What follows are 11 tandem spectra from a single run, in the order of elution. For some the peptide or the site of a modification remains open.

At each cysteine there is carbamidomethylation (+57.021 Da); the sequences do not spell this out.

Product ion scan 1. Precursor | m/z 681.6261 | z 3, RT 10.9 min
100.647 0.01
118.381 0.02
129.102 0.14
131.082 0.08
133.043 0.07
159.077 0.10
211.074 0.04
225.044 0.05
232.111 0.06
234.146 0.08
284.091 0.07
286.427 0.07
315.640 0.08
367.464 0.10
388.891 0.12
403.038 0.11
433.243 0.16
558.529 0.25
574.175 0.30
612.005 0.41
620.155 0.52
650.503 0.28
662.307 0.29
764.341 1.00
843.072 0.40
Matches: {"SAECTKEDVCVSEDGAASK": "60%"}
Ion assignments: 764.34 y8, 433.24 y5, 129.10 y1-H2O, 159.08 b2, 131.08 a2, 234.15 y2, 133.04 immonium C(cam)

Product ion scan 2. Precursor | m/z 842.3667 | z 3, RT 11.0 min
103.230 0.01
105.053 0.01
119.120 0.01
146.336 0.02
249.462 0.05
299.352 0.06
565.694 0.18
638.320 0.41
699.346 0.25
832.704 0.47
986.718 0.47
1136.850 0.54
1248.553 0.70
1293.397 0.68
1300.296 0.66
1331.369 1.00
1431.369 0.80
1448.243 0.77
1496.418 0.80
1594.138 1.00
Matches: not identified

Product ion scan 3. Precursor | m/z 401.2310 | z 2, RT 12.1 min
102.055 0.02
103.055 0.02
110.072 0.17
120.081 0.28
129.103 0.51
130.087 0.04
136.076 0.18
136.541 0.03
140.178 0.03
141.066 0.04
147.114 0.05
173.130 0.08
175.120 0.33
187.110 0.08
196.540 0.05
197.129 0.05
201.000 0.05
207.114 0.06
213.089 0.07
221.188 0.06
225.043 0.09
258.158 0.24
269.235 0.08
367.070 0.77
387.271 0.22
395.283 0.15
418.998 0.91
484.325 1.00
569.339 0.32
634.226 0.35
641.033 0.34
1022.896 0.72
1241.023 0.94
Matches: no confident match

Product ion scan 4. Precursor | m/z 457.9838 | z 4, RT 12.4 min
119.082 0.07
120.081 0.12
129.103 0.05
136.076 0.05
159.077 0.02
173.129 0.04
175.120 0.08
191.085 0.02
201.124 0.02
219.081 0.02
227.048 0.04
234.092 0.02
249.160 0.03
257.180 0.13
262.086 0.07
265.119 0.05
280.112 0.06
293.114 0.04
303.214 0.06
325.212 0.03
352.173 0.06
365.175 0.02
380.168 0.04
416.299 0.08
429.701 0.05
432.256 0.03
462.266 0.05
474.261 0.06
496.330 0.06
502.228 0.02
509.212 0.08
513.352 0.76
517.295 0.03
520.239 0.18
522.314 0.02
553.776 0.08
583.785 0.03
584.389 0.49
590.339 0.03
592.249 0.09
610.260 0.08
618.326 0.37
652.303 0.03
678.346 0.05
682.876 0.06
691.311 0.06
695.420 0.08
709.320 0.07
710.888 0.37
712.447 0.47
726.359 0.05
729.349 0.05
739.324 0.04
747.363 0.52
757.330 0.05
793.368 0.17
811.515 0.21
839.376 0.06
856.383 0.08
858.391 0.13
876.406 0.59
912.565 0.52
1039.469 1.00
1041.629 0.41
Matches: {"TCFGGAGHETVQAPLKR": "99%"}
Explained intensity: 41% | Cleavages seen: 10 of 16 | From protein: Uncharacterized protein (BN1205_003070, B6KH95)
Ion assignments: 513.35 y4, 912.57 y8, 584.39 y5, 712.45 y6, 710.89 y14^2+, 811.52 y7, 257.18 y4^2+, 120.08 immonium F, 695.42 y6-NH3, 175.12 y1, 416.30 y3, 262.09 b2, 474.26 y14^3+, 303.21 y2, 173.13 int. TV-CO, 201.12 int. TV, 234.09 a2

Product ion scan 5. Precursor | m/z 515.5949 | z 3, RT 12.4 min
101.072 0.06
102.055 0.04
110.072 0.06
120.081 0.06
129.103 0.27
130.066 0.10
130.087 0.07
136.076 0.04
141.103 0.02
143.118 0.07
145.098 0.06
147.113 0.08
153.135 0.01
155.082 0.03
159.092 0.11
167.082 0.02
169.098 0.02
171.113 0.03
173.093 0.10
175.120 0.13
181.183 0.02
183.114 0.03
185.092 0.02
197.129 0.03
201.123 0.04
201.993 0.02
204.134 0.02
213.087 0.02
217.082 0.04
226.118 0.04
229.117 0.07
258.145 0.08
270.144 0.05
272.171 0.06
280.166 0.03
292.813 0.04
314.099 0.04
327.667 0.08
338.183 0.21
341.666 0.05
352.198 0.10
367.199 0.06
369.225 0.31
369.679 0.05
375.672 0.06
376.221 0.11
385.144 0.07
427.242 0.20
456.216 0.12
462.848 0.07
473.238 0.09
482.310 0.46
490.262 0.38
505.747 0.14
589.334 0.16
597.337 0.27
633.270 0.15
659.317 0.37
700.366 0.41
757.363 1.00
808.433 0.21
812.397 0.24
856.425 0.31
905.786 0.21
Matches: no reliable match

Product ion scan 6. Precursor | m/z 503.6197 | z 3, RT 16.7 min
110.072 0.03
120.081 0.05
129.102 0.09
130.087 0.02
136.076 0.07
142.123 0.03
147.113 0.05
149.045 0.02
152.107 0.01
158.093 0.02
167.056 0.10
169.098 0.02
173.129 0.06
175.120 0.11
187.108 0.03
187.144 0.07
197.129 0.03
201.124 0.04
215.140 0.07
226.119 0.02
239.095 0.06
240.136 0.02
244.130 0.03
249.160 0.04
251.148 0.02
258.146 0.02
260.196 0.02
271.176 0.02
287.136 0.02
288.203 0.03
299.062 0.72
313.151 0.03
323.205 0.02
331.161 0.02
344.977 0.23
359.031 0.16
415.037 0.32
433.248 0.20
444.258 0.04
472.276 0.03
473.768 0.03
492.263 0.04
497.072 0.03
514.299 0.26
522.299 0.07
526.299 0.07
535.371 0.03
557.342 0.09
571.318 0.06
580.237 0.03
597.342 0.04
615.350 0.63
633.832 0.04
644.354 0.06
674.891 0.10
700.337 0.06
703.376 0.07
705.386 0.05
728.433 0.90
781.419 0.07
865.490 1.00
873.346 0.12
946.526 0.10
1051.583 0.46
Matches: {"LTSGVSVHLTPLER": "99%"}
Explained intensity: 56% | Cleavages seen: 7 of 13 | From protein: AP2 domain transcription factor AP2XII-1 (BN1205_070880, B9PQJ9)
Ion assignments: 865.49 y7, 728.43 y6, 615.35 y5, 1051.58 y9, 514.30 y4, 433.25 y7^2+, 175.12 y1, 187.14 a2, 526.30 y9^2+, 781.42 b8, 215.14 b2, 644.35 b7, 597.34 y5-H2O, 197.13 b2-H2O, 187.11 int. VS, 110.07 immonium H, 244.13 int. SGV, 158.09 y1-NH3, 287.14 y2-NH3, 169.10 int. VS-H2O, 251.15 int. HL, 331.16 int. SGVS, 226.12 int. SGV-H2O

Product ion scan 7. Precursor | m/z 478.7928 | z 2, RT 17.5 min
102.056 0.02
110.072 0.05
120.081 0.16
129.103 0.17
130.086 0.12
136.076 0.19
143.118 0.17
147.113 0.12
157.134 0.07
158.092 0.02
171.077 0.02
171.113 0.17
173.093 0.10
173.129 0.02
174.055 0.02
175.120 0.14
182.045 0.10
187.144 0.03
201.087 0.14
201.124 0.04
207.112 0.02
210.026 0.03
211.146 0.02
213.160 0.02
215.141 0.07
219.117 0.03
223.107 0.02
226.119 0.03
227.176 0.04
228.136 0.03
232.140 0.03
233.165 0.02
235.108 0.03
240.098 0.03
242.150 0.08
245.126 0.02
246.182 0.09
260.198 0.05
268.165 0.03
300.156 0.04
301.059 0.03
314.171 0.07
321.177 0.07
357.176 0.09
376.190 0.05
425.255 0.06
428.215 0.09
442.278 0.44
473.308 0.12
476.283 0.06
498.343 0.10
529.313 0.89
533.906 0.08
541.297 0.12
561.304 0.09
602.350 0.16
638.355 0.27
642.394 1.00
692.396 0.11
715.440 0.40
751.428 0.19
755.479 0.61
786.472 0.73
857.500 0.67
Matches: {"LGAILQDVK": "60%", "LQLENVIK": "10%"}
The fragments do not clearly separate these candidates.
Ion assignments for the leading candidate: 786.47 y7, 715.44 y6, 143.12 a2, 129.10 y1-H2O, 171.11 b2, 602.35 y5, 147.11 y1, 130.09 y1-NH3, 246.18 y2, 357.18 int. LQD, 242.15 b3

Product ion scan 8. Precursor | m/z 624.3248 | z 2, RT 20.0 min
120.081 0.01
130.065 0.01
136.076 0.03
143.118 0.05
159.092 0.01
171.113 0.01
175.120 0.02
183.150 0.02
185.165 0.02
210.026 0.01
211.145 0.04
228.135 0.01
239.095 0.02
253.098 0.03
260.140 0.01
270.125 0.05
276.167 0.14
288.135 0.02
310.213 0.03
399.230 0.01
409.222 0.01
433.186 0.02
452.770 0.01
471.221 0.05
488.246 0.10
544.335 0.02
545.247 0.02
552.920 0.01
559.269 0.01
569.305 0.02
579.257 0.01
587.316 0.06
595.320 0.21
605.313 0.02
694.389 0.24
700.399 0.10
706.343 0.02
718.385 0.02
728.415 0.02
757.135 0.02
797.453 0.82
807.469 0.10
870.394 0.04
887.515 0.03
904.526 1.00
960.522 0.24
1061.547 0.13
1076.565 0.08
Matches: {"WTYPLVPDTR": "99%"}
Explained intensity: 45% | Cleavages seen: 7 of 9 | From protein: Translation initiation factor eIF2B subunit epsilon (BN1205_021550, B6KDU7)
Ion assignments: 797.45 y7, 960.52 y8, 276.17 y2, 488.25 y4, 700.40 y6, 587.32 y5, 270.13 b2-H2O, 471.22 y4-NH3, 211.15 int. PL, 136.08 immonium Y, 310.21 int. PLV, 288.14 b2, 183.15 int. PL-CO, 569.31 y5-H2O, 175.12 y1, 433.19 b3-H2O, 260.14 a2, 159.09 immonium W, 399.23 y7^2+
Probably co-isolated: GIGDPLVSVYAR, charge 2, m/z 623.84; its peaks: 171.11 b2, 228.14 b3, 409.22 y3, 595.32 y5, 694.39 y6, 807.47 y7, 904.53 y8

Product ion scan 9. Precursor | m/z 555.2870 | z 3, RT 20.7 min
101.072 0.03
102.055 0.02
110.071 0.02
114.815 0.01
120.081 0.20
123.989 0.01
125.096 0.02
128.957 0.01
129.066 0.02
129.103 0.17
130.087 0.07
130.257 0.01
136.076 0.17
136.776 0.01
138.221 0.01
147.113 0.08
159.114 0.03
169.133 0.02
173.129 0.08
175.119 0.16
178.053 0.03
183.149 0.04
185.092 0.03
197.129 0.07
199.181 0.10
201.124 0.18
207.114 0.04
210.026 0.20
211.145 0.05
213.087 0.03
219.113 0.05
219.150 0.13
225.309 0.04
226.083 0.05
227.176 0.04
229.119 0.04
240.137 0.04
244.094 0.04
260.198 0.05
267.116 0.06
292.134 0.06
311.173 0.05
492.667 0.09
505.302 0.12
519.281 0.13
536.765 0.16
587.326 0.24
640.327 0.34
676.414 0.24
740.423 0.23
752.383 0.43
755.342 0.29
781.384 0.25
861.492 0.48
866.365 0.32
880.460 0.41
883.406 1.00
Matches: unassigned

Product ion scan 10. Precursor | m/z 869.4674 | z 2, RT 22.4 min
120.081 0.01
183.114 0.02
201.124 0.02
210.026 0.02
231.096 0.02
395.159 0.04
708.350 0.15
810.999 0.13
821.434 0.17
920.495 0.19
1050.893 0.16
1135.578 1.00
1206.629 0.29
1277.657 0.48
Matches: {"VTLFAASQVLNSGQFR": "90%"}
Explained intensity: 86% | Cleavages seen: 7 of 15 | From protein: AP2 domain transcription factor AP2XI-4 (BN1205_100890, B6K9N0)
Ion assignments: 1135.58 y10, 1277.66 y12, 1206.63 y11, 920.50 y8, 821.43 y7, 708.35 y6, 183.11 b2-H2O, 201.12 b2, 120.08 immonium F

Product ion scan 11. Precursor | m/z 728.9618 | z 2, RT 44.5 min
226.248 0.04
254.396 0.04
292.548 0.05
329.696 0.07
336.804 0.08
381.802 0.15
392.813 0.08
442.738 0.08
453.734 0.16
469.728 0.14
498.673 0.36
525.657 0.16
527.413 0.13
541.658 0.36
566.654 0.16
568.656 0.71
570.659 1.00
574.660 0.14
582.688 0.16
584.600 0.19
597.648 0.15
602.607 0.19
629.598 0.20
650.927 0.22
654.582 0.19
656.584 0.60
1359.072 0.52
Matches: unidentified

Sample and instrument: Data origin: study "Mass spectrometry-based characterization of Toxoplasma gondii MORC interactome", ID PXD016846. The study covers Toxoplasma gondii RH and Toxoplasma gondii PRU. The protein sample was treated with trypsin for digestion.